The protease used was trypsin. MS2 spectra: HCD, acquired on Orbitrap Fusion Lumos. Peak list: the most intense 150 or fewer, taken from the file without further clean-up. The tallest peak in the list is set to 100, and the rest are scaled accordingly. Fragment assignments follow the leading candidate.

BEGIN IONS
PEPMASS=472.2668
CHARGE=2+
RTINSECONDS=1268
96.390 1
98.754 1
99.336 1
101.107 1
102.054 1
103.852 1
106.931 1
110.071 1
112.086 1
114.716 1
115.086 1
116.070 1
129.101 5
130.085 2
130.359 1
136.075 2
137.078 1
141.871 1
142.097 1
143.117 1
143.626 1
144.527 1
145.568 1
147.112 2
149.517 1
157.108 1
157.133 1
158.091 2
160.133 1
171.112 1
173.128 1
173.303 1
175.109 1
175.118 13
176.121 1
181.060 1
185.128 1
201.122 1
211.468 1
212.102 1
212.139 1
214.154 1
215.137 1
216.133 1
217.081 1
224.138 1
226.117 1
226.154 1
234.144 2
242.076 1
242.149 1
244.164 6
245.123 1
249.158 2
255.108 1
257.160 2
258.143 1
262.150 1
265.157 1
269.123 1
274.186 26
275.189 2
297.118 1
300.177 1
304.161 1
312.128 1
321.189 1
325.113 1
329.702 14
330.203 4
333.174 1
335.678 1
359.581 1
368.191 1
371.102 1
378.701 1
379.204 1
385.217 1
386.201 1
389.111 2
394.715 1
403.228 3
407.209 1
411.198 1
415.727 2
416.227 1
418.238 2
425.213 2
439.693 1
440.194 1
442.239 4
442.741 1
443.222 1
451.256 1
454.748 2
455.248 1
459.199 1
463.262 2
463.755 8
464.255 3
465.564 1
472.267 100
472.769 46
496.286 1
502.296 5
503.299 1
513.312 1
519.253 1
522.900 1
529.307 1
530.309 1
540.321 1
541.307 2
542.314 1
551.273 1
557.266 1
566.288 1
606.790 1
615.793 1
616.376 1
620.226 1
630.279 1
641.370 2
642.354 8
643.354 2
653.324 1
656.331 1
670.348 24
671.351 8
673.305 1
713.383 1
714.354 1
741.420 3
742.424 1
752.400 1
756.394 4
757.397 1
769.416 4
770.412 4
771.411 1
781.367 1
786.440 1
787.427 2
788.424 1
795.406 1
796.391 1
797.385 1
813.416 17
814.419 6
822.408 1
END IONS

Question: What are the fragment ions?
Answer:
m/z 102.054: Imm-E
m/z 112.086: Imm-R-NH3
m/z 143.117: a2
m/z 157.108: y1-H2O
m/z 158.091: y1-NH3
m/z 171.112: b2
m/z 175.118: y1
m/z 176.121: y1 isotope
m/z 257.160: y2-NH3
m/z 258.143: a3
m/z 262.150: b5-H2O 2+
m/z 274.186: y2
m/z 275.189: y2 isotope
m/z 321.189: y5-NH3 2+
m/z 329.702: y5 2+
m/z 330.203: y5 2+ isotope
m/z 335.678: b6 2+
m/z 378.701: y6-NH3 2+
m/z 379.204: y6-NH3 2+ isotope
m/z 385.217: y3-H2O
m/z 386.201: y3-NH3
m/z 403.228: y3
m/z 407.209: y7-NH3 2+
m/z 415.727: y7 2+
m/z 416.227: y7 2+ isotope
m/z 425.213: b4-NH3
m/z 442.239: b4
m/z 463.262: prec-H2O 2+
m/z 463.755: prec-NH3 2+
m/z 464.255: prec-NH3 2+ isotope
m/z 472.267: prec 2+
m/z 472.769: prec 2+ isotope
m/z 502.296: y4
m/z 503.299: y4 isotope
m/z 513.312: a5
m/z 541.307: b5
m/z 542.314: b5 isotope
m/z 641.370: y5-NH3
m/z 642.354: a6
m/z 643.354: a6 isotope
m/z 653.324: b6-NH3
m/z 670.348: b6
m/z 671.351: b6 isotope
m/z 741.420: a7
m/z 742.424: a7 isotope
m/z 756.394: y6-NH3
m/z 757.397: y6-NH3 isotope
m/z 769.416: b7
m/z 813.416: y7-NH3
m/z 814.419: y7-NH3 isotope

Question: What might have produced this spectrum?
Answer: LGDRVEVR
Assignment confidence: confident

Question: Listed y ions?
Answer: y1, y2, y3, y4, y5 and y7.

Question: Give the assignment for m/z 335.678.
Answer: The peak at m/z 335.678 is the ion b6 2+, which here means the first 6 residues (LGDRVE), charge 2+.

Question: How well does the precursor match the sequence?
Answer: The expected m/z is 472.2696, making the error -6.0 ppm.